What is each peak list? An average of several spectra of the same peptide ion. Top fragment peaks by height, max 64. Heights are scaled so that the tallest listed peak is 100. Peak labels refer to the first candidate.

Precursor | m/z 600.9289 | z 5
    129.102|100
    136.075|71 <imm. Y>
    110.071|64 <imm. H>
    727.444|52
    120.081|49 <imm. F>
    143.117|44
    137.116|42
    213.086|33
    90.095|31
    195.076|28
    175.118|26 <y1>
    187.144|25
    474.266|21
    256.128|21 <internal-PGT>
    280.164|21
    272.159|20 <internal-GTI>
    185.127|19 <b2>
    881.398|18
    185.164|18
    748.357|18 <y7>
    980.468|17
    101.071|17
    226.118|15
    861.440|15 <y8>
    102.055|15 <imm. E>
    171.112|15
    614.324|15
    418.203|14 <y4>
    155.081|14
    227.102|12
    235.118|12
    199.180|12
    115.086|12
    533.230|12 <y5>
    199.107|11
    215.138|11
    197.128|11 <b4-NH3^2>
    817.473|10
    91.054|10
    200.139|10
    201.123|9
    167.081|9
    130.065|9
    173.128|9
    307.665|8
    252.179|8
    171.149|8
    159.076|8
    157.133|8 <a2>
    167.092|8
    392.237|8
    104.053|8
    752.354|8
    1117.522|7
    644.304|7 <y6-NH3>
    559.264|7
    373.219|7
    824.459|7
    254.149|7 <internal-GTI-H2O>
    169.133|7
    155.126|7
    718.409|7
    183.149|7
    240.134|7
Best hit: LAKPGTIKPHTKFESEVYILSKDEGGR (confidence 60%)

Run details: The sample analysed here came from Escherichia coli. MS2 fragmentation method: HCD.